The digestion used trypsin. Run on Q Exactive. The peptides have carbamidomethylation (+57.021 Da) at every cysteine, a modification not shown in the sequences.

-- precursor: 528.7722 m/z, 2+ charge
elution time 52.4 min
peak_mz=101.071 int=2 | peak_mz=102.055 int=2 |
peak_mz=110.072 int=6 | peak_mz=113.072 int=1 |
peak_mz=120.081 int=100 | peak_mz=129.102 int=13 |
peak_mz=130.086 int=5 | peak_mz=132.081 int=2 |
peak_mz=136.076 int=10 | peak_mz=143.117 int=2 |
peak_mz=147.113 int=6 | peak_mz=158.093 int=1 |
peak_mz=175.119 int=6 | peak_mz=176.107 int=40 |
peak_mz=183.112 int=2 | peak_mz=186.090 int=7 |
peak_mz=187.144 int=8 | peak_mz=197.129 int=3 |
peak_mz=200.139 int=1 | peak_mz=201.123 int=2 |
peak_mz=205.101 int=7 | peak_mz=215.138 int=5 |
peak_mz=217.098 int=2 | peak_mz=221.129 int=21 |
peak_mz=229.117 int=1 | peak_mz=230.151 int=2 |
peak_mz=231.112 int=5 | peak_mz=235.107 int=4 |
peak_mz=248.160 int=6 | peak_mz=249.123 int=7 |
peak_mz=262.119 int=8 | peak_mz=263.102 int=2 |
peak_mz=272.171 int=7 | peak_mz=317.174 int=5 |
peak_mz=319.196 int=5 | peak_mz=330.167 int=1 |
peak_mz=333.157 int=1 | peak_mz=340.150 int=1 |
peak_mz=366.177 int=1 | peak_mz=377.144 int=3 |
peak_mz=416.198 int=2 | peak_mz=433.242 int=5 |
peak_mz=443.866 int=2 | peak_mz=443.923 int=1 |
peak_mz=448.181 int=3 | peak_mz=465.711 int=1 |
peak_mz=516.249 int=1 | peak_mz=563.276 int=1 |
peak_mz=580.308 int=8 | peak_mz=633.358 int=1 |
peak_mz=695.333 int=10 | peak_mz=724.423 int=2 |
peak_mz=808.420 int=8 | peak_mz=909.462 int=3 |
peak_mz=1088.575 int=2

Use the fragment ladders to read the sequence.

The precursor has m/z 528.7722 and charge 2+, which gives a neutral mass of 1055.530 Da.

The y ladder begins at 19.018 (water plus a proton) and is read from the C-terminus:
y1 147.113: +128.095 = K
y2 248.160: +101.047 = T
y3 319.196: +71.036 = A
y4 433.242: +114.046 = N
y5 580.308: +147.066 = F
y6 695.333: +115.025 = D
y7 808.420: +113.087 = L/I
y8 909.462: +101.042 = T
Remaining mass between the last y ion and MH+: 147.08 = F

Matched peptide: FTLDFNATK. Calculated mass: 1055.529 Da. The steps do not tell L from I, so the letters chosen there are not shown by the ladders.

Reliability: 99%
Peak assignments:
120.08,imm F
221.13,a2
129.10,y1-H2O
695.33,y6
808.42,y7
187.14,int. TL-CO
262.12,int. FN
580.31,y5
249.12,b2
248.16,y2
147.11,y1
319.20,y3
231.11,b2-H2O
215.14,int. TL
130.09,y1-NH3
433.24,y4
235.11,int. DF-CO
197.13,int. TL-H2O
909.46,y8
377.14,int. DFN
448.18,int. DFNA
201.12,int. LD-CO
263.10,int. DF
230.15,y2-H2O
330.17,int. TLD
229.12,int. LD
333.16,int. FNA
563.28,y5-NH3